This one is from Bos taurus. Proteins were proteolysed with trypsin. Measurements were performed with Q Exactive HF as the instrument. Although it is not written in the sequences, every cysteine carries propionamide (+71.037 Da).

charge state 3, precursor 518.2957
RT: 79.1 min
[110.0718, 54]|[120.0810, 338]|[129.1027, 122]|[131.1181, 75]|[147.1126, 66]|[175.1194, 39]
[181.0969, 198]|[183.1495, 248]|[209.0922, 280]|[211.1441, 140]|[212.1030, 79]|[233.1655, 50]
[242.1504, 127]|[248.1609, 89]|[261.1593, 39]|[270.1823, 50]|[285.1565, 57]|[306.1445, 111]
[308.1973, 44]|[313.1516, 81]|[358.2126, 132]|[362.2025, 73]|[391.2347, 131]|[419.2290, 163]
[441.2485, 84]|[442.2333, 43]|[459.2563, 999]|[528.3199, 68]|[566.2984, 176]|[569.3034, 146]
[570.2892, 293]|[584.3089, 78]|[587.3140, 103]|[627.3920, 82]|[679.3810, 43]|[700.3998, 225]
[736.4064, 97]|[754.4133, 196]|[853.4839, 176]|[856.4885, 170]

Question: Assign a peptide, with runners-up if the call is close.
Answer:
- EPPLFLGVLQPNTK (confidence 0.99)

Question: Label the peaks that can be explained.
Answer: y1 = 147.11, y2 = 248.16, y3 = 362.20, y4 = 459.26, y5 = 587.31, y6 = 700.40, y8 = 856.49, b5 = 584.31, b7 = 754.41, b8 = 853.48, y1-H2O = 129.10, y4-H2O = 441.25, y4-NH3 = 442.23, y5-H2O = 569.30, y5-NH3 = 570.29, y5-H2O^2 = 285.16, y7-H2O^2 = 391.23, b2-H2O = 209.09, b3-H2O = 306.14, b4-H2O = 419.23, b5-H2O = 566.30, b6-H2O = 679.38, b7-H2O = 736.41, PL-CO internal = 183.15, PL internal = 211.14, PN internal = 212.10, LF-CO internal = 233.17, LQ internal = 242.15, LF internal = 261.16, LGV internal = 270.18, PPL internal = 308.20, PNT internal = 313.15, PLF internal = 358.21, PLFLG internal = 528.32, imm. F = 120.08

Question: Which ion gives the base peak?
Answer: The peak at m/z 459.2563 is assigned to y4, which represents the last 4 residues (PNTK), charge 1+.

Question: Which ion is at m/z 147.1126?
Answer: The peak at m/z 147.1126 belongs to y1, i.e. the last residue (K), charge 1+.

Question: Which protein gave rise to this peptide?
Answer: Adipocyte plasma membrane-associated protein (APMAP, Q3T0E5), residues 73 to 86.